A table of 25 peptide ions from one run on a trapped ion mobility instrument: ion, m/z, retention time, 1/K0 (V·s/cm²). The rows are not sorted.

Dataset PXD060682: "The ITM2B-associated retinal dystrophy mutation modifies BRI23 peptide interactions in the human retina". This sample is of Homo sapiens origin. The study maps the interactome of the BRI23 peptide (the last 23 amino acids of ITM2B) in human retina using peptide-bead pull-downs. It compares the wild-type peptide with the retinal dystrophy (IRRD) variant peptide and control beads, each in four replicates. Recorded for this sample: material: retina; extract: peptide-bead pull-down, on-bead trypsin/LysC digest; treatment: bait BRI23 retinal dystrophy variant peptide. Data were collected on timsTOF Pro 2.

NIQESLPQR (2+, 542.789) RT 13.9 min; 1/K0 = 0.860
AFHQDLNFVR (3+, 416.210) RT 21.6 min; 1/K0 = 0.751
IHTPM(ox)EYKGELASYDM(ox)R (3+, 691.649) RT 20.9 min; 1/K0 = 0.944
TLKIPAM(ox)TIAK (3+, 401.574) RT 18.5 min; 1/K0 = 0.789
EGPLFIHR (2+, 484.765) RT 18.7 min; 1/K0 = 0.820
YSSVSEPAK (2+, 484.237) RT 7.2 min; 1/K0 = 0.815
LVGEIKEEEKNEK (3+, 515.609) RT 8.6 min; 1/K0 = 0.798
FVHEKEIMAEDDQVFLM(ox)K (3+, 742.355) RT 30.4 min; 1/K0 = 0.989
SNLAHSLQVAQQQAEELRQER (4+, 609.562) RT 30.7 min; 1/K0 = 0.900
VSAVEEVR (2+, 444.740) RT 10.2 min; 1/K0 = 0.791
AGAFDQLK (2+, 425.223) RT 15.9 min; 1/K0 = 0.771
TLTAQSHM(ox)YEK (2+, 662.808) RT 10.1 min; 1/K0 = 0.993
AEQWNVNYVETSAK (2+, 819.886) RT 24.9 min; 1/K0 = 1.104
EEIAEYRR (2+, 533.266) RT 9.0 min; 1/K0 = 0.860
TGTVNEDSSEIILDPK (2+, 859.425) RT 24.5 min; 1/K0 = 1.121
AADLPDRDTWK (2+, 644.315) RT 15.5 min; 1/K0 = 0.939
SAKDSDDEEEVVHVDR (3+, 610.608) RT 11.0 min; 1/K0 = 0.893
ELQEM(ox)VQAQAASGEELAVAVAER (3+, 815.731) RT 39.2 min; 1/K0 = 1.065
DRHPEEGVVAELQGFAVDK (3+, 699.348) RT 34.1 min; 1/K0 = 0.992
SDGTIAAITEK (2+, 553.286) RT 16.8 min; 1/K0 = 0.881
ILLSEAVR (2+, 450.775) RT 22.2 min; 1/K0 = 0.836
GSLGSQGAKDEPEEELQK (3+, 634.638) RT 12.3 min; 1/K0 = 0.919
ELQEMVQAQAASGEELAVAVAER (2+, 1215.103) RT 39.2 min; 1/K0 = 1.238
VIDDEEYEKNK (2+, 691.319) RT 8.8 min; 1/K0 = 0.970
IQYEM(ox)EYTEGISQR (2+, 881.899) RT 25.7 min; 1/K0 = 1.085